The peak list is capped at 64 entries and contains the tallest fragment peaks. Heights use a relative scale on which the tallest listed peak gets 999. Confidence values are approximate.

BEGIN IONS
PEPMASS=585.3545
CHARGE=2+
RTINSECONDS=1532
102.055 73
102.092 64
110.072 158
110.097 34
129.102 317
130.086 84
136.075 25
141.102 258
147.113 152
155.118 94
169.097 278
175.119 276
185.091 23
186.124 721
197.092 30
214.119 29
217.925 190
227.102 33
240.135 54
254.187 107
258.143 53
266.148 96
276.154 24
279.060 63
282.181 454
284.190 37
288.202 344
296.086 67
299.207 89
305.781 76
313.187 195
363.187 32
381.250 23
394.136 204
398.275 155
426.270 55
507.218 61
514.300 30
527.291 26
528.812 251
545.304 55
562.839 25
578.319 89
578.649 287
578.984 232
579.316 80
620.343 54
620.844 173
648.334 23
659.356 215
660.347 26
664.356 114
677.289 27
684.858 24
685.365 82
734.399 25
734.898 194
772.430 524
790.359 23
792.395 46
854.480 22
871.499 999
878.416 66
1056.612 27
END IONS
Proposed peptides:
1. IK[+57.0215]VLNQELR - 90%
PTMs: carbamidomethylation on K2 | Calculated monoisotopic mass: 1168.6928 Da | Precursor error: +1.4 ppm | Bond coverage: 6 of 8 | Source protein: Apolipoprotein D (APOD, P05090) | Taxon: Homo sapiens | Order not shown by the fragments: L4-N5, Q6-E7
Ion assignments:
ion	m/z
imm(E)	102.055
y1	175.119
b2-NH3	282.181
y2	288.202
b2	299.207
b3-NH3	381.250
b3	398.275
y4-H2O	527.291
y8++	528.812
y4	545.304
y6	772.430
y7-NH3	854.480
y7	871.499
y8	1056.612

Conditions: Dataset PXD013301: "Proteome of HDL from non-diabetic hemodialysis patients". The sample was taken from Homo sapiens. The protein sample was treated with trypsin for digestion. Instrument of acquisition: Q Exactive.